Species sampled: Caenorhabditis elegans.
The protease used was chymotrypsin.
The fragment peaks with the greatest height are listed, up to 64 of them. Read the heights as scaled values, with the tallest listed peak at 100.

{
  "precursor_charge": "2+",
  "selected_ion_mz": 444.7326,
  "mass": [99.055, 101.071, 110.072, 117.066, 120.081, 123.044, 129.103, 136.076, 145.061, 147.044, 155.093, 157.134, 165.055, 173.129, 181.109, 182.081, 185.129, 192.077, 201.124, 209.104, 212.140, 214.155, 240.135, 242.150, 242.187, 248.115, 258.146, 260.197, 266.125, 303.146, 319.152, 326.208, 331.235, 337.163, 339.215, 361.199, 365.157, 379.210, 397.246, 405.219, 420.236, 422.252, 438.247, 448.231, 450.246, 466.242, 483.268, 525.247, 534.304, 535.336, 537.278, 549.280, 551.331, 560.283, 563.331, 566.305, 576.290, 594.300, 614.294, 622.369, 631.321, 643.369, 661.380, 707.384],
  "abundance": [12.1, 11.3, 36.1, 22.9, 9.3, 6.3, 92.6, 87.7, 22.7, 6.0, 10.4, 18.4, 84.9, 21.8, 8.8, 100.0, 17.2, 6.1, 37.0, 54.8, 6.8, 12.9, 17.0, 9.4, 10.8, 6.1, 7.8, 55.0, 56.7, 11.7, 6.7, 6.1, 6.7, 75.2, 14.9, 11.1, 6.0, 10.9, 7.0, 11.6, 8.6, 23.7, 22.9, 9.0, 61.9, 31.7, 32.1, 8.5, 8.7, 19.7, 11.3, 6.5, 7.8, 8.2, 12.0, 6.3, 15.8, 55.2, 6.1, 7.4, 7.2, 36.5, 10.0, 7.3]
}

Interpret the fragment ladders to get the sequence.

The precursor at m/z 444.7326 with charge 2+ has a neutral mass of 887.451 Da.

y ladder, starting at 19.018 for water plus a proton, read from the C-terminus:
y1 182.081: +163.063 = Y
y? 560.283: +378.202 = a gap that this step does not resolve
y? 631.321: +71.038 = A
What is left from the last y ion to MH+: 257.14 = a gap that may be E + K, or R + T (this step gives no order)

b fragments, read from the N-terminus, starting with one proton (1.007):
b2 145.061: +144.054 = a gap that may be G + S (this step gives no order)
b3 258.146: +113.085 = L/I
b5 466.242: +208.096 = a gap that may be A + H (this step gives no order)
b6 594.300: +128.058 = Q
b7 707.384: +113.084 = L/I
Remaining mass between the last b ion and MH+ - H2O: 163.06 = Y

Joining the ladders at b 466.242 and y 560.283: 137.06 = H

What the steps support is [gap 144.054]LAHQLY; they leave the rest open. Mass does not tell L from I, so L stands for either.

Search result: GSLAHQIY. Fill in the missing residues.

The gap of 144.054 is GS, calculated 144.053.
The peptide's calculated mass is 887.450 Da.

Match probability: 99%
Fragment matches:
- imm Q, 101.071
- imm H, 110.072
- a2, 117.066
- imm Y, 136.076
- b2, 145.061
- y1, 182.081
- b3-H2O, 240.135
- b3, 258.146
- int AHQ, 337.163
- int HQI, 379.210
- a5, 438.247
- b5-H2O, 448.231
- int LAHQ, 450.246
- b5, 466.242
- y4, 560.283
- a6, 566.305
- b6-H2O, 576.290
- b6, 594.300
- y5-NH3, 614.294
- y5, 631.321
- b7, 707.384